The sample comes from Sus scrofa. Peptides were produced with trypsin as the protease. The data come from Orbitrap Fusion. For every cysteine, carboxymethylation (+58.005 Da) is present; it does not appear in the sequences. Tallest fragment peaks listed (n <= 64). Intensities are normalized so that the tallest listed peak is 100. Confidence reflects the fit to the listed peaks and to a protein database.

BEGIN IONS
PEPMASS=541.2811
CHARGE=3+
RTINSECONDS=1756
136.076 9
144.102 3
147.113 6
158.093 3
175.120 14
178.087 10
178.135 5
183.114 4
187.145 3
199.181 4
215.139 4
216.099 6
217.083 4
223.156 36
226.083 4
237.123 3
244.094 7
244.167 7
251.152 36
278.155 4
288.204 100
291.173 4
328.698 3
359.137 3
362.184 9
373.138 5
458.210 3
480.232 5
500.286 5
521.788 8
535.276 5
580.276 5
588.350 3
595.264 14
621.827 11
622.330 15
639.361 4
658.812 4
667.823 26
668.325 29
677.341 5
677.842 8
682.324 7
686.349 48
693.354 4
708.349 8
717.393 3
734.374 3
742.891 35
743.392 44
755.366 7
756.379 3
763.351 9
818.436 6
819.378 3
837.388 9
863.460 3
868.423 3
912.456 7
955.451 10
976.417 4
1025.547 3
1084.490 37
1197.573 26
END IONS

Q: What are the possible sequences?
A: HLEAELGSERPDLR, 0.99

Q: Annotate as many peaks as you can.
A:
ion	m/z
y1+	175.120
y2+	288.204
y4+	500.286
y5++	328.698
y9++	521.788
y11++	621.827
y12++	686.349
y13++	742.891
b2+	251.152
b5+	580.276
b6+	693.354
b12++	667.823
y1-NH3+	158.093
y5-NH3+	639.361
y8-NH3+	912.456
y9-NH3+	1025.547
y12-H2O++	677.341
y12-NH3++	677.842
y13-NH3++	734.374
b3-H2O+	362.184
b12-H2O++	658.812
a2+	223.156
prec-H2O+++	535.276
int. SE	217.083
y11++ M+1	622.330
b12++ M+1	668.325
y13++ M+1	743.392

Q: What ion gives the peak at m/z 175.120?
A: Ion: y1+. m/z: 175.120. Corresponds to the last residue (R), charge 1+.

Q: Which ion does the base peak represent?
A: m/z 288.204 is y2+: the last 2 residues (LR), charge 1+.